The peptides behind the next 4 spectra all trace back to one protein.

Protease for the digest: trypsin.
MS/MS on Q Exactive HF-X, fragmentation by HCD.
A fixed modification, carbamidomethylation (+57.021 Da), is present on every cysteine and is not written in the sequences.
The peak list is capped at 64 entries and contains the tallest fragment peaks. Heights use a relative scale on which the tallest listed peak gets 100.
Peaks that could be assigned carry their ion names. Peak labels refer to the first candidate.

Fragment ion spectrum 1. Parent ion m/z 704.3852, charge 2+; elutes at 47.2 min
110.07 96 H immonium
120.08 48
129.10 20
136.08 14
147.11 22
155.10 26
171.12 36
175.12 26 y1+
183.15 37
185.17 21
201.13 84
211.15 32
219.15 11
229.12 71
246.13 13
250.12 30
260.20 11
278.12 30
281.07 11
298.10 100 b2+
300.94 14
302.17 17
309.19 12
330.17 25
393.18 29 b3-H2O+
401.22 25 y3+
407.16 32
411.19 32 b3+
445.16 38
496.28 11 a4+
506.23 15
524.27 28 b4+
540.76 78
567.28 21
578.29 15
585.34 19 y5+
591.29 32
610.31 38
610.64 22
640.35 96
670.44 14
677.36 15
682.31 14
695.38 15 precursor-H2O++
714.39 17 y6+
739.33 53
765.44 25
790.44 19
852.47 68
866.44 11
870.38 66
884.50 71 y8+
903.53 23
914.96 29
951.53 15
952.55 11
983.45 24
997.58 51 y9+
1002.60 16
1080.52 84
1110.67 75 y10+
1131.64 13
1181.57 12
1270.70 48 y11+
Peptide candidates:
  HCLIGLEALPER (0.99)

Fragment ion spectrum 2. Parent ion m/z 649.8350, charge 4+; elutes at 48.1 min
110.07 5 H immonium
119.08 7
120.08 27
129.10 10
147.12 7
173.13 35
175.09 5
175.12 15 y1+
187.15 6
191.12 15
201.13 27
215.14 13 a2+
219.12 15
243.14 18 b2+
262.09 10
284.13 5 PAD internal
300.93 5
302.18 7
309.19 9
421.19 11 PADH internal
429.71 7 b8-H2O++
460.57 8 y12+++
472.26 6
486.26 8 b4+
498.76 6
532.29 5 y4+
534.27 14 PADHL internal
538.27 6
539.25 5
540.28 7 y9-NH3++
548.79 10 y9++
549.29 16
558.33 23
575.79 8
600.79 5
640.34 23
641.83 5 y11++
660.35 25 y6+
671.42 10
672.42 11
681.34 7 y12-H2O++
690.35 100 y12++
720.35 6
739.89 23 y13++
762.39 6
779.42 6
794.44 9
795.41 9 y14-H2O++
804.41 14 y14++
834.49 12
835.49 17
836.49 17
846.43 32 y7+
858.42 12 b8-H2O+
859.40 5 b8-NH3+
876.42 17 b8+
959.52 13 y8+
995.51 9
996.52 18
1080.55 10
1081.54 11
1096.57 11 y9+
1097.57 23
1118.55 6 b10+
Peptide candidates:
  IEKDTMGTIEVPADHLWGAQTQR (0.99)
Probable second peptide in the scan: SLTCYLPNSIK, charge 2, m/z 648.35; its peaks: 147.12 (y1+), 201.13 (b2+), 302.18 (b3+), 558.33 (y5+), 671.42 (y6+), 834.49 (y7+)

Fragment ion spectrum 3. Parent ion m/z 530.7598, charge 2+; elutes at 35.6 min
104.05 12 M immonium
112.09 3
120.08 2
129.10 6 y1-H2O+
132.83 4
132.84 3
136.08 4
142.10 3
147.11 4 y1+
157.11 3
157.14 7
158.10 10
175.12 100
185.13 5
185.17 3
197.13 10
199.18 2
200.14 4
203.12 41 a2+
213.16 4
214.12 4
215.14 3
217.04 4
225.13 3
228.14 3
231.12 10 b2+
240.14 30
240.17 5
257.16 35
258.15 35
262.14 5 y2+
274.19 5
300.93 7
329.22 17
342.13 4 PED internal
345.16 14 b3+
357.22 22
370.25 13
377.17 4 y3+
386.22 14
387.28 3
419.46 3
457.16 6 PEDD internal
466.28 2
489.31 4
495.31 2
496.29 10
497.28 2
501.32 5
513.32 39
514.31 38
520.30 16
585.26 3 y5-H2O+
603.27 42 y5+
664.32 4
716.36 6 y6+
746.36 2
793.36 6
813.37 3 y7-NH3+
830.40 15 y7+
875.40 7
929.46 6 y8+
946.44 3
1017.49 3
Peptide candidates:
  MVNLPEDDK (0.99)

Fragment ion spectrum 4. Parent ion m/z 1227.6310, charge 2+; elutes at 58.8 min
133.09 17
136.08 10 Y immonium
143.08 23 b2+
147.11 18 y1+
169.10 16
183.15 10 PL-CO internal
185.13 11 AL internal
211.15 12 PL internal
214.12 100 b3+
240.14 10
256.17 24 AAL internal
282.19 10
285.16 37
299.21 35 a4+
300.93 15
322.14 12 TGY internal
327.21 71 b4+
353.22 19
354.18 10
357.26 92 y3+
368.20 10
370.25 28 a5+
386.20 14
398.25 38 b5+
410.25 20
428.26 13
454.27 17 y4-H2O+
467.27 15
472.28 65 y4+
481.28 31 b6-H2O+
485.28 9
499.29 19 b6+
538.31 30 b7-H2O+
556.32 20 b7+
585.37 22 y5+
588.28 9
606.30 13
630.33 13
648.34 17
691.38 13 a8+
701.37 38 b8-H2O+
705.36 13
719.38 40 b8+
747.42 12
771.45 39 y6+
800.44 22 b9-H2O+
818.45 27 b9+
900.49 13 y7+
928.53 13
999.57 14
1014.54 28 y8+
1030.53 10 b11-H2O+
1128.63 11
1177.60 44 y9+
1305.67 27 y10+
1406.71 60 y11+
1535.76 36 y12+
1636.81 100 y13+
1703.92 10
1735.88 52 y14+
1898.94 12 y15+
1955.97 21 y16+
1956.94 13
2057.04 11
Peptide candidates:
  AAALATGYVTETQYNEWIDPLK (0.99)

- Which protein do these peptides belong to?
  Fumarate hydratase class II (fumC, A0A2X0QJE4, Brochothrix thermosphacta).

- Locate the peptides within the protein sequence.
  IEKDTMGTIEVPADHLWGAQTQR (5-27), HCLIGLEALPER (380-391), AAALATGYVTETQYNEWIDPLK (431-452), MVNLPEDDK (453-461).

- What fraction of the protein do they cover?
  Coverage: 66 of 461 residues, 14%.